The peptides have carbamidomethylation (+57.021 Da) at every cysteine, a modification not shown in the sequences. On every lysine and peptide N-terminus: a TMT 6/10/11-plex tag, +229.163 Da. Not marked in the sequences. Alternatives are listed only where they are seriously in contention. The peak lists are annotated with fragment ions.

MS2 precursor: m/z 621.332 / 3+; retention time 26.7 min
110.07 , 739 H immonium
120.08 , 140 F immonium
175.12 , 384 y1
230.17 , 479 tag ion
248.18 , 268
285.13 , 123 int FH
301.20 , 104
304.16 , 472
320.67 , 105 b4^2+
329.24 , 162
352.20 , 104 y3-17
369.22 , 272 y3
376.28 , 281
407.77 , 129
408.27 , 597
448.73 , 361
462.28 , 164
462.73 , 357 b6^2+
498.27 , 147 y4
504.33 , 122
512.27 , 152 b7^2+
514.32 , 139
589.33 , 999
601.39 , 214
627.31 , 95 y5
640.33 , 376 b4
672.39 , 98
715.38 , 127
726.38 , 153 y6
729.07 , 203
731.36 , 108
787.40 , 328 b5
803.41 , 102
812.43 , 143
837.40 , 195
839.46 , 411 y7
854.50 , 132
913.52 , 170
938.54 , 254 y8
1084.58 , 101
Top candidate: ASHDFHVIVEEPPR
ID confidence: 99%
Monoisotopic mass: 1860.9685 Da | Intensity explained: 46% | Bonds covered: 9 of 13 | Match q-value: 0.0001 | Neutral mass: 1860.974 Da | Stretches of unproven order: A1-D4

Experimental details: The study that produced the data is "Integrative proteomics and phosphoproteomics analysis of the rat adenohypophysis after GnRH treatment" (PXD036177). organism=Rattus norvegicus. Recorded for this sample: material: adenohypophysis; multiplexed conditions: negative control and GnRH (gonadorelin) treated. Digestion enzyme: trypsin. Instrument = Q Exactive HF; fragmentation = HCD.